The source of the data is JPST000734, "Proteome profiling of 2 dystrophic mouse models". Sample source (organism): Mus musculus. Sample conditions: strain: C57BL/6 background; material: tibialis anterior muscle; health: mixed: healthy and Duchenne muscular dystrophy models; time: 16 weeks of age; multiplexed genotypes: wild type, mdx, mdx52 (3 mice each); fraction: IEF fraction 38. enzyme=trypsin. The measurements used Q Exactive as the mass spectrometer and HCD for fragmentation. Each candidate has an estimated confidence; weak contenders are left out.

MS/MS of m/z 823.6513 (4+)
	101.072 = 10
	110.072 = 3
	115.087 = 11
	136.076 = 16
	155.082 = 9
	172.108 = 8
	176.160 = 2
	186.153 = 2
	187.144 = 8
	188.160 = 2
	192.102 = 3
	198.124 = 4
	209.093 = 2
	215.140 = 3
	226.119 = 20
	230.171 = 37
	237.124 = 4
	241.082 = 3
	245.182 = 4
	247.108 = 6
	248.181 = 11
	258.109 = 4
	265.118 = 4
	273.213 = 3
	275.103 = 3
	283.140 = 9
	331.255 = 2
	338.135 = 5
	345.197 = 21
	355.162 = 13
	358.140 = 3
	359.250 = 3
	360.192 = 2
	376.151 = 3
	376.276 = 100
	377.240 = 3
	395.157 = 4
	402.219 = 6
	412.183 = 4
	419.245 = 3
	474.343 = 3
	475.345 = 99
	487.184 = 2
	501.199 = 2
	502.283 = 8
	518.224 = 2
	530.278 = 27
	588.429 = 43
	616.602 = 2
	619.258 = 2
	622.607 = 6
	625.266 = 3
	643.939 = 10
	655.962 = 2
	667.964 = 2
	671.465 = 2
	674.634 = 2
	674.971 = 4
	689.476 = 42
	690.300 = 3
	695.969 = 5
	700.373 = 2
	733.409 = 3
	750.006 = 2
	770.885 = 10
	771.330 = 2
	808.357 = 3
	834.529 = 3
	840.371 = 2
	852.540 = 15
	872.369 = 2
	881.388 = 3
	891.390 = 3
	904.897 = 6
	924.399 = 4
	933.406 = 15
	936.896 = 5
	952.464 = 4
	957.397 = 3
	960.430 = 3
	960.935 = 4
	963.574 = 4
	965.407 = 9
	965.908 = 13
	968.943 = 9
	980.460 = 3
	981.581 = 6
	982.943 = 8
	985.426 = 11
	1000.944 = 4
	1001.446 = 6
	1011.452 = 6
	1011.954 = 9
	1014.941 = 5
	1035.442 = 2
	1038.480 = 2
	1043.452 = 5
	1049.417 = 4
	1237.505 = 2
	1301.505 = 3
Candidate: (+229.16)-DGQPC(+57.02)M(+15.99)DHDRQTGEGVGPQEYTLVK(+229.16) (prob. 99%)
Monoisotopic mass: 3290.5702 Da
Precursor mass error: +1.8 ppm
Bond coverage: 16 of 24
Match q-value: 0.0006
Protein: Leucine--tRNA ligase, cytoplasmic (Lars1, Q8BMJ2)
Organism: Mus musculus
Observed mass: 3290.576 Da
Stretches of unproven order: P4-D7, H8-D9, R10-G13, P18-Q19
Peak assignments: y1 at 376.276, y2 at 475.345, y3 at 588.429, y4 at 689.476, cleaved tag at 230.171, b3 at 530.278, b1 at 345.197, int. QP at 226.119, immonium Y at 136.076, y5 at 852.540, int. PQE at 355.162, b15^2+ isotope at 965.908, b7-CH4SO at 985.426, b15^3+ at 643.939, immonium Q at 101.072, int. GP at 155.082, int. GQP at 283.140, b15^2+ at 965.407, int. TL-CO at 187.144, a3 at 502.283, y6 at 981.581, int. YT-H2O at 247.108, b2 at 402.219, b17^2+ at 1043.452, b16^2+ at 1014.941, b17^3+ at 695.969, b14^2+ at 936.896, int. QE at 258.109, int. QP-CO at 198.124, b7 at 1049.417, int. YT at 265.118, int. YT-CO at 237.124, int. GPQE at 412.183, y6-H2O at 963.574, immonium H at 110.072, y1-NH3 at 359.250, y5-H2O at 834.529, int. TL at 215.140, b9 at 1301.505, int. PQEY at 518.224, b9-CH4SO at 1237.505, b13^2+ at 872.369, y4-H2O at 671.465